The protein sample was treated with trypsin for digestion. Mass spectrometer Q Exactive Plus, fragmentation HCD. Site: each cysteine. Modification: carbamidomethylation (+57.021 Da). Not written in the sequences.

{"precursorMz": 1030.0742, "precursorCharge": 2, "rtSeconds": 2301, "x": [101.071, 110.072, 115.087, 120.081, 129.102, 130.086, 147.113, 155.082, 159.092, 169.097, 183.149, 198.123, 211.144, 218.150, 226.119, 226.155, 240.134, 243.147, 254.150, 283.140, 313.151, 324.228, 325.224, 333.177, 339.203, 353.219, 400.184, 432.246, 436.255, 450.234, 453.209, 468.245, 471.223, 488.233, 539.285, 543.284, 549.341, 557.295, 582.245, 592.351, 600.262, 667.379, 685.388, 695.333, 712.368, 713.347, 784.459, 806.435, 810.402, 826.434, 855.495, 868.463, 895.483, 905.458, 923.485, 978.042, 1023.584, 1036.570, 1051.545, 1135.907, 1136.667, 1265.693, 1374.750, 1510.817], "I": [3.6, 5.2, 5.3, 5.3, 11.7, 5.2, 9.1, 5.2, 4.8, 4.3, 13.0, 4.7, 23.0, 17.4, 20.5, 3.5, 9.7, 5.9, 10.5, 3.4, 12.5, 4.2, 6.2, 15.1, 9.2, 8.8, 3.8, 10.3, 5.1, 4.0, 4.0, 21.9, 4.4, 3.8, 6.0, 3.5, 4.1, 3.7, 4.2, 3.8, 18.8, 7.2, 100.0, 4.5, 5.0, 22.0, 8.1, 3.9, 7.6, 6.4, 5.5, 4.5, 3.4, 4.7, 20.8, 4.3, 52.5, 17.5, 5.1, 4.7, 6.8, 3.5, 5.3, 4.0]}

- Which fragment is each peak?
  147.113 -> y1, 218.150 -> y2, 333.177 -> y3, 432.246 -> y4, 685.388 -> y7, 784.459 -> y8, 855.495 -> y9, 1023.584 -> y11, 1136.667 -> y12, 1510.817 -> y16, 868.463 -> y18²⁺, 211.144 -> b2, 324.228 -> b3, 549.341 -> b5, 923.485 -> b9, 1036.570 -> b10, 1374.750 -> b14, 129.102 -> y1-H2O, 130.086 -> y1-NH3, 667.379 -> y7-H2O, 183.149 -> a2, 895.483 -> a9, 155.082 -> int. PG, 169.097 -> int. PA, 198.123 -> int. PQ-CO, 226.119 -> int. PQ, 240.134 -> int. PAA, 254.150 -> int. VPG, 313.151 -> int. PQS, 339.203 -> int. LPQ, 353.219 -> int. IPAA, 400.184 -> int. PQSS, 436.255 -> int. PLPQ, 468.245 -> int. PGVVD, 471.223 -> int. PQSSA, 539.285 -> int. PGVVDA, 600.262 -> int. PQSSAE, 101.071 -> immonium Q

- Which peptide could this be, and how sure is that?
  LPLPQSSAEIPAAVPGVVDAK - 99%

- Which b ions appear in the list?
  b2, b3, b5, b9, b10 and b14.

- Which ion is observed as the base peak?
  m/z 685.388 is identified as y7, representing the last 7 residues (PGVVDAK), charge 1+.

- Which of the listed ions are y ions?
  y1, y2, y3, y4, y7, y8, y9, y11, y12, y16 and y18.